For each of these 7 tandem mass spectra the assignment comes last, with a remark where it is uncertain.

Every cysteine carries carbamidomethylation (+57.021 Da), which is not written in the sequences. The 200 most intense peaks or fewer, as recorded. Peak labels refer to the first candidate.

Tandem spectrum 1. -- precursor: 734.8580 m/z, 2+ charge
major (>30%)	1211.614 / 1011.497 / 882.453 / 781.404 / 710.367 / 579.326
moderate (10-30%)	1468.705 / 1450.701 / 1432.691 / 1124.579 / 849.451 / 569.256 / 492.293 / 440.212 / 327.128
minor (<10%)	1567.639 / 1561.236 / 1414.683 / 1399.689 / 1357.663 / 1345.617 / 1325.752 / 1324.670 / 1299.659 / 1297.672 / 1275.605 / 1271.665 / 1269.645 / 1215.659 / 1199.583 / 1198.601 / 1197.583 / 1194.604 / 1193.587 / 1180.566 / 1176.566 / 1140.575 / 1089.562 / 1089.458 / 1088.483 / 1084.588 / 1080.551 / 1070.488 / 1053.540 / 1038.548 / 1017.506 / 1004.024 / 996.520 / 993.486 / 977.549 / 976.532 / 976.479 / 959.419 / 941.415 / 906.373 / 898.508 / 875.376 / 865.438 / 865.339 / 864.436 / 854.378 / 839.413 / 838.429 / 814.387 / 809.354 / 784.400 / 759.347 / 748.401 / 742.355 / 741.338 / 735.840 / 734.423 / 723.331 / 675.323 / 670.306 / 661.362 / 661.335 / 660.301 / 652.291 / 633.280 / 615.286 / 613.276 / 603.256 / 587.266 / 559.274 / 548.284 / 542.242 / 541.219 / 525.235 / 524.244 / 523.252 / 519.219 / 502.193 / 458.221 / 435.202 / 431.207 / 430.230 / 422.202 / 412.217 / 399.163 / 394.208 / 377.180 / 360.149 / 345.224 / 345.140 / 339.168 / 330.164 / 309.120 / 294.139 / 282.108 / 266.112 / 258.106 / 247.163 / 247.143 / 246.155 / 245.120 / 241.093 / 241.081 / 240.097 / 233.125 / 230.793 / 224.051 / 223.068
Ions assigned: 240.097 b_2-H2O, 241.081 b_2-NH3, 246.155 y_2, 247.143 internal FV, 258.106 b_2, 327.128 b_3-H2O, 330.164 internal SLE, 345.140 b_3, 345.224 y_3, 430.230 a_4, 440.212 b_4-H2O, 458.221 b_4, 492.293 y_4, 559.274 a_5, 569.256 b_5-H2O, 579.326 y_5, 587.266 b_5, 661.335 y_12-H2O++, 670.306 b_6-H2O, 710.367 y_6, 741.338 b_7-H2O, 759.347 b_7, 781.404 y_7, 864.436 y_8-H2O, 882.453 y_8, 959.419 b_9-H2O, 993.486 y_9-H2O, 1011.497 y_9, 1124.579 y_10, 1193.587 y_11-H2O, 1211.614 y_11, 1468.705 prec
Rank 1: Q[+0.9840]QSLETAMSFVAR
Est. probability: 98%
Could also be: none in contention
Error: -0.9 ppm

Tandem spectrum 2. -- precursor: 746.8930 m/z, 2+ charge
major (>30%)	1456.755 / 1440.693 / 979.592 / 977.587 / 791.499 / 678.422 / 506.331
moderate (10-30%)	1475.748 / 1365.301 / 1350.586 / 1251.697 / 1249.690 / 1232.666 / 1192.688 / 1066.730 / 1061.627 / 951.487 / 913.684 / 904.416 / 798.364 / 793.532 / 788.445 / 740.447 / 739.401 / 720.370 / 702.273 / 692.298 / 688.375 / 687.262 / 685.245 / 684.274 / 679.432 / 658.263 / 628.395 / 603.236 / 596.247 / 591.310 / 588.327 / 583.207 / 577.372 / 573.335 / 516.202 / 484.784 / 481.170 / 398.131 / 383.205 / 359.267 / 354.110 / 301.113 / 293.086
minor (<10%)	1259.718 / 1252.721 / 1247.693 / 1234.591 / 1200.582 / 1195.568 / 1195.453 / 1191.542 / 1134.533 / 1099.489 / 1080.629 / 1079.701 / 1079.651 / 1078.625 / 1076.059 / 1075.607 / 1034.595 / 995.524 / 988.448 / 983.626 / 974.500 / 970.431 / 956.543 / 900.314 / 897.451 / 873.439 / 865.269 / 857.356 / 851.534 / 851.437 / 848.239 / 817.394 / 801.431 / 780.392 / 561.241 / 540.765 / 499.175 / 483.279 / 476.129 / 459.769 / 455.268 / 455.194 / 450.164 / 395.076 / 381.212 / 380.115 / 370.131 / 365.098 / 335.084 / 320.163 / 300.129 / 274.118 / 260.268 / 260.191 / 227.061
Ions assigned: 227.061 b_2-NH3, 260.191 y_2, 301.113 b_3, 359.267 y_3, 398.131 b_4-NH3, 499.175 b_5-NH3, 506.331 y_4, 516.202 b_5, 577.372 y_5, 588.327 y_10-NH3++, 678.422 y_6, 684.274 b_6-H2O, 685.245 b_6-NH3, 702.273 b_6, 791.499 y_7, 970.431 b_9-NH3, 977.587 y_8, 1078.625 y_9, 1134.533 b_10, 1192.688 y_10, 1232.666 y_11-NH3, 1249.690 y_11
Rank 1: NQ[+0.9840]GNTWLTAFVLK
Est. probability: 55%
Could also be: N[+0.9840]QGNTWLTAFVLK [40%]

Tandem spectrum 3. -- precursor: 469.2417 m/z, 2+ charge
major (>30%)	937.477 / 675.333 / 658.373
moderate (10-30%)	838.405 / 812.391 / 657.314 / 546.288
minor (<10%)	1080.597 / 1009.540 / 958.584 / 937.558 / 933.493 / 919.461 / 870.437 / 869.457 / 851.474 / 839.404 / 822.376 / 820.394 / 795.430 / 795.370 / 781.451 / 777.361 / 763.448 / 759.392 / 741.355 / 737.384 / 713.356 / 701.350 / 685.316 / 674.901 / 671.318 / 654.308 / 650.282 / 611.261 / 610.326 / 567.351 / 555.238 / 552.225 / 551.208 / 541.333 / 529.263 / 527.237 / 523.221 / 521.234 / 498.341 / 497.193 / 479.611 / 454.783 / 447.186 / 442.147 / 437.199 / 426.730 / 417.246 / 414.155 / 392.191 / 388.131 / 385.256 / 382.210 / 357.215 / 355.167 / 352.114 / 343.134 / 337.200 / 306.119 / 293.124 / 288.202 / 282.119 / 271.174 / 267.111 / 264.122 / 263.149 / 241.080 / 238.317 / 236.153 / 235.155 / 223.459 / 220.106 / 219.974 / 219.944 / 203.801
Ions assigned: 235.155 a_2, 263.149 b_2, 267.111 internal HE, 271.174 y_2-NH3, 288.202 y_2, 392.191 b_3, 417.246 y_3, 521.234 b_4, 529.263 y_4-NH3, 546.288 y_4, 650.282 b_5, 657.314 y_5-H2O, 675.333 y_5, 795.370 y_6-NH3, 812.391 y_6, 937.477 prec
Rank 1: [+26.0157]-VHEEEIR
Est. probability: 75%
Could also be: none in contention

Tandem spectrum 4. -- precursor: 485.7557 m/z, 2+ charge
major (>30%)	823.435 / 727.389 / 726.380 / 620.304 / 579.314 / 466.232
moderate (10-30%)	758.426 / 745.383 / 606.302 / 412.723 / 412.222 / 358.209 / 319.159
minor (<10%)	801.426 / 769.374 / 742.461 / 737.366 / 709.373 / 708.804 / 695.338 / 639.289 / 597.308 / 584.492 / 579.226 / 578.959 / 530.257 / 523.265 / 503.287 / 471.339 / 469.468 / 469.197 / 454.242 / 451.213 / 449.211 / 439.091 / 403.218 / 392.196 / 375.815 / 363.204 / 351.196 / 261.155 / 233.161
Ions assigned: 319.159 y_3, 392.196 b_3, 412.222 y_7++, 449.211 y_4-NH3, 466.232 y_4, 579.314 y_5, 620.304 internal PFLFN[+0.9840], 726.380 y_6, 823.435 y_7
Rank 1: FPFLFN[+0.9840]GK
Est. probability: 45%
Could also be: FPFIFN[+0.9840]GK [45%]

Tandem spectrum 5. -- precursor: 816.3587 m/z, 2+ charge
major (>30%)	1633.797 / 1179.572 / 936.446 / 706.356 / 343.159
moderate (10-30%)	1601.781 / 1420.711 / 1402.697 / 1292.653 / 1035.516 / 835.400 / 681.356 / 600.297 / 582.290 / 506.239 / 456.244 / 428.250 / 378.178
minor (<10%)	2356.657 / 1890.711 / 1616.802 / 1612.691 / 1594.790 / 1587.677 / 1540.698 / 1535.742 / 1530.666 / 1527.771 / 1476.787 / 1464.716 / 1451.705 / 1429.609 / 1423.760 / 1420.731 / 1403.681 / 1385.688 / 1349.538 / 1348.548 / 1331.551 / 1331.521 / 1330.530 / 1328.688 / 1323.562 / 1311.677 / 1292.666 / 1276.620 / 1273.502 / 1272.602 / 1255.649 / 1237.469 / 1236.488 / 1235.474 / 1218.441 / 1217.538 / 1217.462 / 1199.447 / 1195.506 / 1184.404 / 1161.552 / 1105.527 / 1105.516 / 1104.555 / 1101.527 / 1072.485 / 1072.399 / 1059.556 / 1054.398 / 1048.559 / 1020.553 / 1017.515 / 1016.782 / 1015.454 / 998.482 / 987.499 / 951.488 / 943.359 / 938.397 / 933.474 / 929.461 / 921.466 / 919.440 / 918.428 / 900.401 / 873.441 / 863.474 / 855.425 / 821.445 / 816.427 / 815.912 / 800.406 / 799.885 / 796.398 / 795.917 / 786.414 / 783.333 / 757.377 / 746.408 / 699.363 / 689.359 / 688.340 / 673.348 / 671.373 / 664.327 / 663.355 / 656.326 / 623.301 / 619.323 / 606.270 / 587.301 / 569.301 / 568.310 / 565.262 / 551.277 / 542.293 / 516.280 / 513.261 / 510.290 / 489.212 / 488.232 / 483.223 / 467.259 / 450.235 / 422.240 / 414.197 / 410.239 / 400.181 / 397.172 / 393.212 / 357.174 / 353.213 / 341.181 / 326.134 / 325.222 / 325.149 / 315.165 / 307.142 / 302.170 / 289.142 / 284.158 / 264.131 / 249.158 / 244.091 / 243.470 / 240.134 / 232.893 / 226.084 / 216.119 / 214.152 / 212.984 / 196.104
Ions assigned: nothing assigned
Rank 1: no confident match

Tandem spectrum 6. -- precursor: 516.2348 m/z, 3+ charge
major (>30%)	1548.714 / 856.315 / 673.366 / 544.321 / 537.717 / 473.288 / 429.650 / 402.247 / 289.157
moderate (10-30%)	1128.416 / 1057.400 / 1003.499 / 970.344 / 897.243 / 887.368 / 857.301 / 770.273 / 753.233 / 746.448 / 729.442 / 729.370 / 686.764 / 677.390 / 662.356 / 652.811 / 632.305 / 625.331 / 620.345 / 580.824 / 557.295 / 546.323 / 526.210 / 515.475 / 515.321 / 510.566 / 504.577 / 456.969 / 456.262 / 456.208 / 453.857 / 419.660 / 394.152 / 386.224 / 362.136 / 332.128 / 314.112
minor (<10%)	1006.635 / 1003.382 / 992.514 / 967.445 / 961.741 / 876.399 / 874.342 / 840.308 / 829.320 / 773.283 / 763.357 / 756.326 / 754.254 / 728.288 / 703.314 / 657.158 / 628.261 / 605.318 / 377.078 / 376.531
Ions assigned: 289.157 y_2, 394.152 b_6++, 402.247 y_3, 456.262 y_4-NH3, 473.288 y_4, 510.566 prec-NH3+++, 526.210 b_4-H2O, 537.717 b_9++, 544.321 y_5, 673.366 y_6, 770.273 b_6-NH3, 856.315 b_7-H2O, 857.301 b_7-NH3, 874.342 b_7, 1003.382 b_8, 1003.499 y_9, 1057.400 b_9-NH3, 1128.416 b_10-NH3
Rank 1: QN[+0.9840]YHQDSEAAINR
Est. probability: 70%
Could also be: QNYHQ[+0.9840]DSEAAINR [15%]; Q[+0.9840]NYHQDSEAAINR [10%]

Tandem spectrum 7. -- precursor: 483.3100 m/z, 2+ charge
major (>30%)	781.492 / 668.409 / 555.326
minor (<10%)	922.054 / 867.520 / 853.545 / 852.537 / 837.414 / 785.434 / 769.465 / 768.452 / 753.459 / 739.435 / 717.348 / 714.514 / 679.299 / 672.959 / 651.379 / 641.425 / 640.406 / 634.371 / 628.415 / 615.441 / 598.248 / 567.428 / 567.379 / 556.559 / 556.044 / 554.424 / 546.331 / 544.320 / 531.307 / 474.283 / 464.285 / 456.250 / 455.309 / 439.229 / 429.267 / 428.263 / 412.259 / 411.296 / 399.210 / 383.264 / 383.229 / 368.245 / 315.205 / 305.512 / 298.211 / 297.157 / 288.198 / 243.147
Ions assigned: 298.211 b_3, 383.264 internal ILVG, 411.296 b_4, 439.229 y_4-NH3, 456.250 y_4, 555.326 y_5, 567.379 b_6, 651.379 y_6-NH3, 668.409 y_6, 781.492 y_7
Rank 1: ALILVGLE[-18.0106]R
Est. probability: 85%
Could also be: none in contention
Error: -1.6 ppm

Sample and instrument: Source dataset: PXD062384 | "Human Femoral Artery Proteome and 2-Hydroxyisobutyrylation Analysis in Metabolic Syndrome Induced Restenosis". Material from Homo sapiens was analysed. Digest: trypsin. Instrument | timsTOF Pro. Charge deconvolution was applied to those fragments whose charge was readable.